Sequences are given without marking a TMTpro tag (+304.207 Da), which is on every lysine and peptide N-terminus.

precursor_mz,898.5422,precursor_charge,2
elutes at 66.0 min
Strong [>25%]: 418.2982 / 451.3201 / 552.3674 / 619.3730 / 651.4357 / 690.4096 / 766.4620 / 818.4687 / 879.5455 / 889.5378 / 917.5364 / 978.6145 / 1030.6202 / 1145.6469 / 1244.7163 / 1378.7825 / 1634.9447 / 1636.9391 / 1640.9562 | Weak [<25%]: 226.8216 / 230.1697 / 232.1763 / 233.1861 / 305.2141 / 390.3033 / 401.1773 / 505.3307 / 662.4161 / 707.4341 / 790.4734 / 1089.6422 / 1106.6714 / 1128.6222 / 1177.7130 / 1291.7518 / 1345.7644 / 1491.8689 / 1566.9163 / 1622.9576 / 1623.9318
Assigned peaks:
* 1145.6469 = b8
* 818.4687 = b5
* 917.5364 = b6
* 418.2982 = b1
* 651.4357 = y3
* 552.3674 = y2
* 766.4620 = y4
* 879.5455 = y5
* 451.3201 = y1
* 1030.6202 = b7
* 690.4096 = b4
* 619.3730 = b3
* 1244.7163 = b9
* 978.6145 = y6
* 1378.7825 = y10
* 889.5378 = precursor-H2O^2
* 305.2141 = whole tag
* 505.3307 = b2
* 390.3033 = a1
* 1106.6714 = y7
* 1177.7130 = y8
* 1345.7644 = b10
* 790.4734 = a5
* 662.4161 = a4
* 1291.7518 = y9
* 1089.6422 = y7-NH3
* 1128.6222 = b8-NH3
* 401.1773 = internal-SNAQ
Proposed peptide: LSNAQVIDVTK, 99%
Mods: only the fixed ones; Chemical formula: C67[13C]14H140N16[15N]4O24; Theoretical neutral mass: 1795.0700 Da; Mass error: -0.1 ppm; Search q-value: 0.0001; Observed mass: 1795.070 Da; Residues the ladder does not order: none

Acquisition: The peptides result from digestion with trypsin. The instrument used was Orbitrap Fusion Lumos.